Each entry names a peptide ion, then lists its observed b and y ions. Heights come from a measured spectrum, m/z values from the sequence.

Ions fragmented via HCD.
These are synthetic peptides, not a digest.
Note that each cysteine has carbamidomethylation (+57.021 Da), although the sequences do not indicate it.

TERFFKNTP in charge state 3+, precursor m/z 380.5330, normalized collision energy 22
116.07 100 y_1
231.10 7 b_2
405.22 10 b_6 2+
455.25 15 y_7 2+
462.24 17 b_7 2+
512.76 58 b_8 2+
519.77 45 y_8 2+
681.34 12 b_5
809.43 10 b_6

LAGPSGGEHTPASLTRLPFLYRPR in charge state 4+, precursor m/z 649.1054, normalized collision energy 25
175.12 1 y_1
185.13 49 b_2
242.15 19 b_3
272.17 3 y_2
426.23 2 b_5
454.22 6 b_10 2+
483.26 3 b_6
538.26 1 b_12 2+
563.00 20 y_14 3+
596.68 8 y_15 3+
642.37 16 y_16 3+
669.32 3 b_8
685.38 4 y_17 3+
704.39 15 y_18 3+
723.40 24 y_19 3+
752.41 17 y_20 3+
766.89 3 b_16 2+
784.76 31 y_21 3+
803.76 100 y_22 3+
806.38 3 b_9
827.44 32 y_23 3+
843.99 12 y_14 2+
907.43 2 b_10

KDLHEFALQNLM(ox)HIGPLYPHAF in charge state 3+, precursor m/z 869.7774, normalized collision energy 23
166.09 48 y_1
244.13 12 b_2
357.21 11 b_3
471.24 100 y_4
494.27 22 b_4
576.30 23 y_10 2+
598.81 14 b_10 2+
623.31 19 b_5
634.30 23 y_5
706.36 14 y_12 2+
728.87 18 b_12 2+
770.38 15 b_6
797.40 62 b_13 2+
827.41 34 y_14 2+
841.42 35 b_7
844.44 29 y_7
853.94 98 b_14 2+
882.45 48 b_15 2+
901.46 84 y_8
987.52 33 b_17 2+
993.01 26 y_17 2+
1057.53 31 y_18 2+
1069.05 97 b_18 2+

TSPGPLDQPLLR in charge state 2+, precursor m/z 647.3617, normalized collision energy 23
175.12 1 y_1
189.09 2 b_2
288.20 1 y_2
343.16 1 b_4
476.28 2 y_8 2+
498.34 1 y_4
504.80 1 y_9 2+
553.32 100 y_10 2+
596.84 2 y_11 2+
626.40 2 y_5
668.33 1 b_7
741.43 1 y_6
796.38 1 b_8
951.56 2 y_8
1008.58 1 y_9
1105.64 2 y_10

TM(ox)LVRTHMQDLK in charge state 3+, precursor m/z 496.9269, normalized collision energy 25
147.11 20 y_1
249.09 10 b_2
260.20 59 y_2
362.17 3 b_3
428.23 2 b_7 2+
493.75 2 b_8 2+
503.28 2 y_4
514.77 4 y_8 2+
557.78 3 b_9 2+
564.30 10 y_9 2+
615.29 100 b_10 2+
617.34 1 b_5
620.85 57 y_10 2+
634.32 6 y_5
671.83 5 b_11 2+
694.36 9 y_11 2+
718.39 2 b_6
855.45 2 b_7
872.43 1 y_7
986.49 1 b_8

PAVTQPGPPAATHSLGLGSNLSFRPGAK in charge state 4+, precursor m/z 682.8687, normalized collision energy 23
147.11 1 y_1
169.10 13 b_2
268.17 16 b_3
369.21 7 b_4
372.22 2 y_4
381.72 1 y_7 2+
435.24 1 y_13 3+
438.26 1 y_8 2+
495.28 1 y_9 2+
497.27 27 b_5
528.33 1 y_5
538.80 1 y_10 2+
547.63 2 y_16 3+
567.31 1 y_11 2+
581.32 2 y_17 3+
594.32 1 b_6
605.00 1 y_18 3+
613.32 2 b_13 2+
623.85 1 y_12 2+
651.35 5 b_7
652.36 7 y_13 2+
656.84 2 b_14 2+
661.03 1 y_20 3+
675.39 3 y_6
693.38 27 y_21 3+
708.90 4 y_14 2+
712.38 6 y_22 3+
713.38 4 b_15 2+
741.89 1 b_16 2+
744.73 100 y_23 3+
752.42 7 y_15 2+
762.43 8 y_7
786.42 1 b_24 3+
787.42 3 y_24 3+
798.43 1 b_17 2+
820.95 3 y_16 2+
821.10 2 y_25 3+
826.94 1 b_18 2+
854.13 3 y_26 3+
861.45 1 b_27 3+
870.46 1 b_19 2+
871.47 3 y_17 2+
875.51 1 y_8
877.80 1 y_27 3+
906.99 2 y_18 2+
916.49 1 b_10
927.48 4 b_20 2+
942.51 2 y_19 2+
984.02 1 b_21 2+
987.53 1 b_11
989.55 1 y_9
991.03 8 y_20 2+
1039.56 3 y_21 2+
1068.07 2 y_22 2+
1088.57 1 b_12
1116.60 11 y_23 2+
1133.61 1 y_11

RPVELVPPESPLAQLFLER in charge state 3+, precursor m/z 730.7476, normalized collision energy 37
175.12 16 y_1
241.64 1 b_4 2+
254.16 1 b_2
298.18 4 b_5 2+
304.16 5 y_2
347.72 2 b_6 2+
353.23 1 b_3
396.24 4 b_7 2+
403.23 1 y_6 2+
417.25 8 y_3
444.77 1 b_8 2+
482.27 16 b_4
543.82 8 y_9 2+
552.81 1 b_10 2+
564.31 21 y_4
587.33 2 y_10 2+
595.36 34 b_5
601.33 1 b_11 2+
657.87 1 b_12 2+
677.40 22 y_5
693.39 1 b_13 2+
694.42 100 b_6
700.38 4 y_12 2+
748.91 23 y_13 2+
757.42 1 b_14 2+
791.48 1 b_7
805.46 21 y_6
876.49 37 y_7
888.53 1 b_8
989.58 21 y_8
1017.57 13 y_18 2+
1017.57 13 b_9
1086.63 36 y_9
1104.60 14 b_10
1173.66 12 y_10
1302.71 5 y_11
1314.74 1 b_12
1385.78 1 b_13
1399.76 10 y_12
1496.81 2 y_13

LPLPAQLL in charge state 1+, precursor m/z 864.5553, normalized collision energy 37
132.10 20 y_1
211.14 100 b_2
245.19 10 y_2
324.23 21 b_3
373.24 9 y_3
421.28 12 b_4
444.28 3 y_4
492.32 7 b_5
541.33 34 y_5
620.38 13 b_6
654.42 3 y_6
733.46 1 b_7
751.47 2 y_7

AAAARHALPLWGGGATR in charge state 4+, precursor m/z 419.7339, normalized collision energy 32
143.08 10 b_2
174.11 3 y_3 2+
175.12 26 y_1
202.62 4 y_4 2+
214.12 3 b_3
231.13 7 y_5 2+
259.64 1 y_6 2+
276.17 34 y_2
289.66 23 b_6 2+
325.18 54 b_7 2+
347.20 22 y_3
381.72 62 b_8 2+
404.23 37 y_4
409.22 1 y_8 2+
430.25 20 b_9 2+
441.26 6 b_5
461.25 42 y_5
486.79 4 b_10 2+
518.27 100 y_6
578.32 18 b_6
608.34 4 b_12 2+
649.35 28 b_7
696.39 2 y_13 2+
704.35 11 y_7
762.44 74 b_8
767.42 1 y_15 2+
817.43 1 y_8

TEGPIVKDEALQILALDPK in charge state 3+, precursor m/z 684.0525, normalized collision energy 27
147.11 5 y_1
231.10 39 b_2
244.17 100 y_2
288.12 10 b_3
328.70 2 y_6 2+
359.19 13 y_3
385.24 3 y_7 2+
449.27 4 y_8 2+
472.28 14 y_4
485.25 2 b_9 2+
498.26 6 b_5
505.82 3 y_9 2+
520.77 12 b_10 2+
543.31 58 y_5
577.31 12 b_11 2+
597.32 14 b_6
641.34 53 b_12 2+
656.40 96 y_6
697.88 28 b_13 2+
725.42 4 b_7
727.42 5 y_13 2+
754.42 7 b_14 2+
769.48 61 y_7
776.95 6 y_14 2+
789.94 4 b_15 2+
840.45 2 b_8
882.02 10 y_16 2+
897.54 39 y_8
910.53 60 y_17 2+
969.49 6 b_9
975.05 3 y_18 2+
1010.62 6 y_9
1040.53 38 b_10
1081.66 3 y_10
1153.61 22 b_11
1281.67 14 b_12
1325.73 5 y_12
1394.75 2 b_13
1453.83 2 y_13